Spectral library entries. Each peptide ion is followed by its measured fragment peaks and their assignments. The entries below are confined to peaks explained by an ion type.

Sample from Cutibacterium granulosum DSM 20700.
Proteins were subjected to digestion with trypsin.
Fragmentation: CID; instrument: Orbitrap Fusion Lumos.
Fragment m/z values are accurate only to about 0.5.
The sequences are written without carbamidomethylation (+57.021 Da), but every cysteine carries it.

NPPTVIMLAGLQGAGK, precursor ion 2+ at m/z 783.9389
491.26 = 21.5 [b5-H2O]
492.25 = 23.5 [b5-NH3]
605.46 = 17.1 [b6-NH3]
630.44 = 100.0 [y7]
631.40 = 31.2 [y7 iso1]
678.67 = 43.5 [y14 2+]
701.43 = 54.4 [y8]
702.36 = 27.0 [y8 iso1]
753.48 = 25.6 [b7]
775.15 = 42.5 [precursor-H2O 2+]
814.49 = 22.8 [y9]
866.51 = 25.7 [b8]
919.62 = 25.0 [b9-H2O]
937.56 = 37.4 [b9]
945.57 = 34.4 [y10]
946.66 = 22.5 [y10 iso1]
1058.65 = 38.2 [y11]
1059.71 = 29.9 [y11 iso1]
1355.93 = 21.0 [y14]
ID confidence: very high, 99%